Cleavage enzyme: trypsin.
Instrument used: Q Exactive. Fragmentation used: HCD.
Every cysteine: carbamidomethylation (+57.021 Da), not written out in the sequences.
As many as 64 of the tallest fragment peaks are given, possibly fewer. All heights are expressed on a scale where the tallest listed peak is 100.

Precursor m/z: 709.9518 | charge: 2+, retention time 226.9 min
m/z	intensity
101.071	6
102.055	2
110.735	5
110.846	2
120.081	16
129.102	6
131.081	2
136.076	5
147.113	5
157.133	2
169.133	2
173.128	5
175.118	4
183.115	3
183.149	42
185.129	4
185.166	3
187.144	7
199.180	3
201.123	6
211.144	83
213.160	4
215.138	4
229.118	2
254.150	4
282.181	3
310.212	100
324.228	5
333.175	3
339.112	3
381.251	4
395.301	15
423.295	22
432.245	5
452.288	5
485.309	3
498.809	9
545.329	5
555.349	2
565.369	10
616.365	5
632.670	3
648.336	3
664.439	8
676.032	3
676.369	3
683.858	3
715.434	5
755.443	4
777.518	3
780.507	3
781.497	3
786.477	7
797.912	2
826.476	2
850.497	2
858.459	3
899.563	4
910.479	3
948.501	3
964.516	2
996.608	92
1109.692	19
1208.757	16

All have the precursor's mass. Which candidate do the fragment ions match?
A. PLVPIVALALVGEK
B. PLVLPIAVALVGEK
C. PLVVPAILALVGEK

B, that is, PLVLPIAVALVGEK. The counts of b and y ions that match are 11 for A, 16 for B and 10 for C.

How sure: 0.99
Interpreted peaks: immonium E = 102.055, y1-H2O = 129.102, y1 = 147.113, IA-CO internal = 157.133, a2 = 183.149, IA internal = 185.129, LV-CO internal = 185.166, b2 = 211.144, LV internal = 213.160, PIA internal = 282.181, b3 = 310.212, LPI internal = 324.228, y3 = 333.175, PIAV internal = 381.251, a4 = 395.301, b4 = 423.295, y4 = 432.245, PIAVA internal = 452.288, y10^2+ = 498.809, y5 = 545.329, y11^2+ = 555.349, PIAVAL internal = 565.369, y6 = 616.365, y7 = 715.434, y8 = 786.477, y9 = 899.563, y10 = 996.608, y11 = 1109.692, y12 = 1208.757